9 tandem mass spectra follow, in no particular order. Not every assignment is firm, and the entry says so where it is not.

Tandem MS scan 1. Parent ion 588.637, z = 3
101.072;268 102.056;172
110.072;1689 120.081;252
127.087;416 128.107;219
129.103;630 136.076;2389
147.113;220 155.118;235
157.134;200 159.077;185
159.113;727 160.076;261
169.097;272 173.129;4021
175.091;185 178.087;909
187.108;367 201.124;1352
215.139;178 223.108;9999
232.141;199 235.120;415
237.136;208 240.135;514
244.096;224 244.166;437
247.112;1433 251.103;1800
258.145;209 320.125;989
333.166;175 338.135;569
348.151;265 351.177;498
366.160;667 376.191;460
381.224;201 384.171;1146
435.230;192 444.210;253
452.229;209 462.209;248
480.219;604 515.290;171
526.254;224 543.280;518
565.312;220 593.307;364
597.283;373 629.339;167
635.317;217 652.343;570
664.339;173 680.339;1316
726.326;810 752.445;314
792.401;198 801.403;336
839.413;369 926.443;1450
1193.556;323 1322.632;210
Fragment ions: 147.113 [y1], 244.166 [y2], 381.224 [y3], 629.339 [y5], 792.401 [y6], 1193.556 [y10], 597.283 [y10++], 201.124 [b2], 129.103 [y1-H2O], 680.339 [y12-H2O++], 173.129 [a2], 240.135 [internal VSA-H2O], 258.145 [internal VSA], 102.056 [E immonium], 110.072 [H immonium], 120.081 [F immonium], 136.076 [Y immonium]
Leading candidate: TVVSALGENTYTFHPK 90%
Modified residues: none
Elemental formula: C80H122N20O25
Calculated mass: 1762.8890 Da
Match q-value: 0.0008
Measured neutral mass: 1762.889 Da
Order not fixed by the main ion series: T1-V2, V3-L6, G7-T10, T12-F13

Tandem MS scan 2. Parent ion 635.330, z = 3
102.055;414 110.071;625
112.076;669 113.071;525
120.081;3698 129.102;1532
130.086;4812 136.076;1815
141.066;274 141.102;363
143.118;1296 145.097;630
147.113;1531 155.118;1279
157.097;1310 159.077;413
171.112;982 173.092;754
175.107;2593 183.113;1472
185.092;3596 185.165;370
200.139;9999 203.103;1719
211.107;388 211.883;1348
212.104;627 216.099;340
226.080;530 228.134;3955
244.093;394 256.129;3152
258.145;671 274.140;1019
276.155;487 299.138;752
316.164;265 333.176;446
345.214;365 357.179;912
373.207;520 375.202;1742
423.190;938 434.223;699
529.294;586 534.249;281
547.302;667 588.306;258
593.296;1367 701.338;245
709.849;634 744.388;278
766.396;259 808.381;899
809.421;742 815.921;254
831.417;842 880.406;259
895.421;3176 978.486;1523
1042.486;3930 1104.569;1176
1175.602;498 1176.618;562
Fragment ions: 147.113 [y1], 276.155 [y2], 333.176 [y3], 434.223 [y4], 547.302 [y5], 1104.569 [y10], 1175.602 [y11], 588.306 [y11++], 709.849 [y13++], 766.396 [y14++], 815.921 [y15++], 203.103 [b2], 274.140 [b3], 373.207 [b4], 129.102 [y1-H2O], 130.086 [y1-NH3], 258.145 [y2-H2O], 529.294 [y5-H2O], 701.338 [y13-NH3++], 185.092 [b2-H2O], 256.129 [b3-H2O], 175.107 [a2], 345.214 [a4], 357.179 [internal LNE], 102.055 [E immonium], 110.071 [H immonium], 136.076 [Y immonium]
Leading candidate: TTAVLNEAGTHYVLTGEK 99%
Modified residues: none
Elemental formula: C83H134N22O29
Calculated mass: 1902.9687 Da
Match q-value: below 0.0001
Measured neutral mass: 1902.968 Da
Order not fixed by the main ion series: N6-E7, G9-V13

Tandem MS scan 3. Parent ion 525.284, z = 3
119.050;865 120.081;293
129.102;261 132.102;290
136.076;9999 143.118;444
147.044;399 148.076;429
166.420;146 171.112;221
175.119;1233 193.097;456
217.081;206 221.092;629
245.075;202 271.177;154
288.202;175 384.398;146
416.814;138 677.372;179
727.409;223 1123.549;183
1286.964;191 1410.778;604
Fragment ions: 175.119 [y1], 288.202 [y2], 727.409 [y5], 677.372 [y10++], 1410.778 [y11], 221.092 [b2], 271.177 [y2-NH3], 193.097 [a2], 143.118 [internal GL-CO], 171.112 [internal GL], 217.081 [internal DE-CO], 245.075 [internal DE], 136.076 [Y immonium]
Leading candidate: YGLDELRYYLLR 90%
Modified residues: none
Elemental formula: C74H112N18O20
Calculated mass: 1572.8300 Da
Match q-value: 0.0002
Measured neutral mass: 1572.830 Da
Order not fixed by the main ion series: L3-R7, Y8-L10

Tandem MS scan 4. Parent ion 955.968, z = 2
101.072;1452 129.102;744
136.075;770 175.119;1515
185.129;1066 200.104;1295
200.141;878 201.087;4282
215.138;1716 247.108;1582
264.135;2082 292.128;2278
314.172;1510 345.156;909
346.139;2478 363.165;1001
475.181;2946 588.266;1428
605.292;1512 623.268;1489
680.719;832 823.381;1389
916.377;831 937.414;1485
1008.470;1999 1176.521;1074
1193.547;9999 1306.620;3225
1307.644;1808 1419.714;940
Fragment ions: 175.119 [y1], 623.268 [y5], 823.381 [y7], 1008.470 [y9], 1193.547 [y11], 1306.620 [y12], 1419.714 [y13], 292.128 [b2], 363.165 [b3], 605.292 [b5], 1176.521 [y11-NH3], 345.156 [b3-H2O], 346.139 [b3-NH3], 475.181 [b4-NH3], 588.266 [b5-NH3], 101.072 [a1], 264.135 [a2], 201.087 [internal AE], 215.138 [internal IT], 314.172 [internal AEL], 136.075 [Y immonium]
Leading candidate: QYAELIGQANSITEMSR 90%
Modified residues: none
Elemental formula: C80H131N23O29S
Calculated mass: 1909.9204 Da
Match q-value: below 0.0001
Measured neutral mass: 1909.921 Da
Order not fixed by the main ion series: Q1-Y2, G7-Q8, A9-N10, S11-I12, T13-S16

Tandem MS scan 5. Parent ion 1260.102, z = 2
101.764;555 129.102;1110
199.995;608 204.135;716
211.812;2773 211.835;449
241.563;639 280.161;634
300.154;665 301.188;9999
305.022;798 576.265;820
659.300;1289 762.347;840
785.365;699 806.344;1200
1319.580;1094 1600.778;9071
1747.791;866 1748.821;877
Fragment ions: 576.265 [y5], 762.347 [y6], 1319.580 [y11], 1600.778 [y14], 1747.791 [y15], 300.154 [b3], 659.300 [b6]
Leading candidate: IDAVEMLM(+15.99)PALQQAETWQESGR 90%
Modified residues: oxidation on M8
Elemental formula: C107H171N29O37S2
Calculated mass: 2518.1832 Da
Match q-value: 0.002
Measured neutral mass: 2518.189 Da
Order not fixed by the main ion series: I1-A3, V4-M6, P9-L11, Q12-T16, Q18-R22

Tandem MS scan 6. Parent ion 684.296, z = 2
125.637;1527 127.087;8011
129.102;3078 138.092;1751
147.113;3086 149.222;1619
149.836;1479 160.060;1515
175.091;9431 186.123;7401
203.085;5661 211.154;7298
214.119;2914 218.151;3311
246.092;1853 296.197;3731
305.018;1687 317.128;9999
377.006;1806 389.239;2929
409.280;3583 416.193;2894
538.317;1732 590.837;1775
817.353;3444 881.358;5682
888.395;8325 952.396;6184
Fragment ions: 881.358 [y7], 952.396 [y8], 203.085 [b2], 317.128 [b3], 416.193 [b4], 888.395 [y8-CH4SO], 175.091 [a2]
Leading candidate: AMNVAMNQM(+15.99)EGR 50% / AMNVAM(+15.99)NQMEGR 40%
Measured neutral mass: 1366.577 Da

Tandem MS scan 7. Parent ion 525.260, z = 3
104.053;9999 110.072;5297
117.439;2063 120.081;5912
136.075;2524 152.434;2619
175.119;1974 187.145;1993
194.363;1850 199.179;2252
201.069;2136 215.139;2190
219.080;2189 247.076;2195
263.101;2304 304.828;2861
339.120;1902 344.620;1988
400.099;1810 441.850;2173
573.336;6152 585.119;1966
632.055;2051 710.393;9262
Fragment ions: 175.119 [y1], 573.336 [y5], 710.393 [y6], 247.076 [b2], 219.080 [a2], 187.145 [internal IT-CO], 215.139 [internal IT], 263.101 [internal FD], 104.053 [M immonium], 110.072 [H immonium], 120.081 [F immonium]
Leading candidate: MDEFDLIHSITPR 90%
Modified residues: none
Elemental formula: C69H108N18O22S
Calculated mass: 1572.7606 Da
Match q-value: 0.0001
Measured neutral mass: 1572.758 Da
Order not fixed by the main ion series: M1-D2, E3-I7, S9-P12

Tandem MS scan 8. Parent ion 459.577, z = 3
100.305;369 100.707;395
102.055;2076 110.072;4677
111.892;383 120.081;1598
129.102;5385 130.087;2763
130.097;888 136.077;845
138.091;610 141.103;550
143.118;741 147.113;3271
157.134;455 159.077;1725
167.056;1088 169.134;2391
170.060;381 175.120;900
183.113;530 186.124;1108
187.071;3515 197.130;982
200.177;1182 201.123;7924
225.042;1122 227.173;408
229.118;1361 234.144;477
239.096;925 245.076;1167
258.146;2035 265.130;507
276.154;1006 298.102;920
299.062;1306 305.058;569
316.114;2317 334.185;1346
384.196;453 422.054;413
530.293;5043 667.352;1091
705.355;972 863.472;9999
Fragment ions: 147.113 [y1], 530.293 [y5], 667.352 [y6], 863.472 [y8], 229.118 [b2], 129.102 [y1-H2O], 130.087 [y1-NH3], 201.123 [a2], 159.077 [internal DA-CO], 169.134 [internal VP-CO], 187.071 [internal DA], 197.130 [internal VP], 245.076 [internal ED], 298.102 [internal EDA-H2O], 316.114 [internal EDA], 334.185 [internal PVH], 102.055 [E immonium], 110.072 [H immonium]
Leading candidate: VEDAVPVHPNTAK 90%
Modified residues: none
Elemental formula: C60H97N17O20
Calculated mass: 1375.7096 Da
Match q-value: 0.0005
Measured neutral mass: 1375.709 Da
Order not fixed by the main ion series: V1-E2, D3-V5, P6-V7, P9-A12

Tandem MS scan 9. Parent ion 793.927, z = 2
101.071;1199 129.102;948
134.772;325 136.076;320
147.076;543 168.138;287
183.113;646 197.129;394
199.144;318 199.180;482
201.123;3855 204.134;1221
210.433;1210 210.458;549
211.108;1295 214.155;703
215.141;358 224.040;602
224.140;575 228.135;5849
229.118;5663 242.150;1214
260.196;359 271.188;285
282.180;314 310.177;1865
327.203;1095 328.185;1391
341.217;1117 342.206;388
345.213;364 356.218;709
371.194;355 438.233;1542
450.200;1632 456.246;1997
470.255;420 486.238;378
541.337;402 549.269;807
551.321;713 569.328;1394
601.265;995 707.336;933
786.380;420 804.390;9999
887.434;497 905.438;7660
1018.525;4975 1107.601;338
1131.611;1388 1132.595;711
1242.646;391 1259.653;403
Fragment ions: 204.134 [y2], 450.200 [y4], 549.269 [y5], 707.336 [y7], 804.390 [y8], 905.438 [y9], 1018.525 [y10], 1131.611 [y11], 1259.653 [y12], 229.118 [b2], 328.185 [b3], 456.246 [b4], 569.328 [b5], 129.102 [y1-H2O], 786.380 [y8-H2O], 887.434 [y9-H2O], 1242.646 [y12-NH3], 211.108 [b2-H2O], 310.177 [b3-H2O], 438.233 [b4-H2O], 551.321 [b5-H2O], 201.123 [a2], 541.337 [a5], 199.144 [internal VV], 214.155 [internal QL-CO], 228.135 [internal VQ], 242.150 [internal QL], 327.203 [internal VVQ], 341.217 [internal VQL], 486.238 [internal PGTVM], 601.265 [internal PGTVMD], 101.071 [Q immonium]
Leading candidate: EVVQLITPGTVMDGK 99%
Modified residues: none
Elemental formula: C69H119N17O23S
Calculated mass: 1585.8385 Da
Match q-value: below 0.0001
Measured neutral mass: 1585.839 Da
Order not fixed by the main ion series: E1-V2, G9-T10, M12-D13, G14-K15

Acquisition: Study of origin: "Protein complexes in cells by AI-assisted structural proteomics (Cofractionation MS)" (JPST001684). The sample was obtained from Bacillus subtilis subsp. subtilis str. 168. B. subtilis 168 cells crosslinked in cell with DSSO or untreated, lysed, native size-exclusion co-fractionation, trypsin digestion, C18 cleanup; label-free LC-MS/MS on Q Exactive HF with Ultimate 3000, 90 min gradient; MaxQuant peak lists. The protein sample was treated with trypsin for digestion.